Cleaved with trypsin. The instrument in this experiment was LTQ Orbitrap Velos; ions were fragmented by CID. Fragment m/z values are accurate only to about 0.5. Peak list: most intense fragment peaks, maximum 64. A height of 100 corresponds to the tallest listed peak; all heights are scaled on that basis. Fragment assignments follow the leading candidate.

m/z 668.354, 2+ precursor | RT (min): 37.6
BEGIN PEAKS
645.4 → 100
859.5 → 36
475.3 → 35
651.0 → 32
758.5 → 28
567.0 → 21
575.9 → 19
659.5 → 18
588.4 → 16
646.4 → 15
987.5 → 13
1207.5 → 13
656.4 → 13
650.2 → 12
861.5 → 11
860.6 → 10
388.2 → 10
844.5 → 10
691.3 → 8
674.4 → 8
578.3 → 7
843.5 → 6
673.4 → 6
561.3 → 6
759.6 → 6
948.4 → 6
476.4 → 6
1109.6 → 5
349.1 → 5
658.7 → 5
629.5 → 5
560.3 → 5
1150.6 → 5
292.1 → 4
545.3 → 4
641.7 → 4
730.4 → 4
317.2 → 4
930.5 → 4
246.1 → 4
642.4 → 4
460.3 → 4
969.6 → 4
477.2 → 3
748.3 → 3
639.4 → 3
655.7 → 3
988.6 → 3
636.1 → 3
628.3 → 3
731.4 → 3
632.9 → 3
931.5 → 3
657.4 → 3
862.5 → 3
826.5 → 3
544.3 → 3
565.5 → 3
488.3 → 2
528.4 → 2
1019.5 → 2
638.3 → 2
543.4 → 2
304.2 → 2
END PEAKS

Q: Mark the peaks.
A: 645.4 -> y7 | 859.5 -> y9 | 475.3 -> y5 | 758.5 -> y8 | 567.0 -> y11-H2O(2+) | 575.9 -> y11(2+) | 659.5 -> precursor-H2O(2+) | 588.4 -> y6 | 646.4 -> y7 M+1 | 987.5 -> y10 | 861.5 -> b8 | 860.6 -> y9 M+1 | 388.2 -> y4 | 844.5 -> b8-NH3 | 691.3 -> b6 | 674.4 -> b6-NH3 | 578.3 -> b5 | 843.5 -> b8-H2O | 673.4 -> b6-H2O | 561.3 -> b5-NH3 | 759.6 -> y8 M+1 | 948.4 -> b9 | 476.4 -> y5 M+1 | 349.1 -> b3 | 560.3 -> b5-H2O | 1150.6 -> y11 | 730.4 -> b7-H2O | 317.2 -> y3 | 930.5 -> b9-H2O | 246.1 -> y2 | 460.3 -> b4-NH3 | 969.6 -> y10-H2O | 477.2 -> b4 | 748.3 -> b7 | 988.6 -> y10 M+1 | 628.3 -> y7-NH3 | 632.9 -> y12(2+) | 862.5 -> b8 M+1 | 1019.5 -> b10

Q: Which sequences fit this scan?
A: ANYQTIGLSAAAR
P(correct): 0.99

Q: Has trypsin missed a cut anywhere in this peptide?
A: None were missed.